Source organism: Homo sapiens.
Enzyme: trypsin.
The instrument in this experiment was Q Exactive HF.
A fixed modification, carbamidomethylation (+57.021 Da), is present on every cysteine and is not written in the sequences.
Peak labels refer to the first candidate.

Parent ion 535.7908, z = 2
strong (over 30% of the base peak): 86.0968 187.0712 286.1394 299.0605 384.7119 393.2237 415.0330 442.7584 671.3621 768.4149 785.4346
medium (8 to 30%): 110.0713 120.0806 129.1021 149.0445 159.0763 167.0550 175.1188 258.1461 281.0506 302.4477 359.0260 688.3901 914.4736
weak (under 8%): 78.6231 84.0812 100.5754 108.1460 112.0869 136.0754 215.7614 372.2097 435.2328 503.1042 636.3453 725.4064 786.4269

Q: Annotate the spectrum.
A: 112.0869 imm. R-NH3; 136.0754 imm. Y; 159.0763 a2; 175.1188 y1; 187.0712 b2; 258.1461 a3; 286.1394 b3; 384.7119 y6-NH3 2+; 393.2237 y6 2+; 435.2328 y3; 442.7584 y7 2+; 636.3453 b6; 671.3621 y5-NH3; 688.3901 y5; 768.4149 y6-NH3; 785.4346 y6

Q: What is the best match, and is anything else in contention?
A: GEVPPRYPR
Estimated confidence: 0.99

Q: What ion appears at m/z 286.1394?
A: At m/z 286.1394 the ion is b3, which denotes the first 3 residues (GEV), charge 1+.

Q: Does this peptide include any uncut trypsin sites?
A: The number of missed sites is 1: after R6.

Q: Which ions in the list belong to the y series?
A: y1, y3, y5, y6 and y7.

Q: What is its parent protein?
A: Hemopexin (HPX, P02790), residues 214 to 222.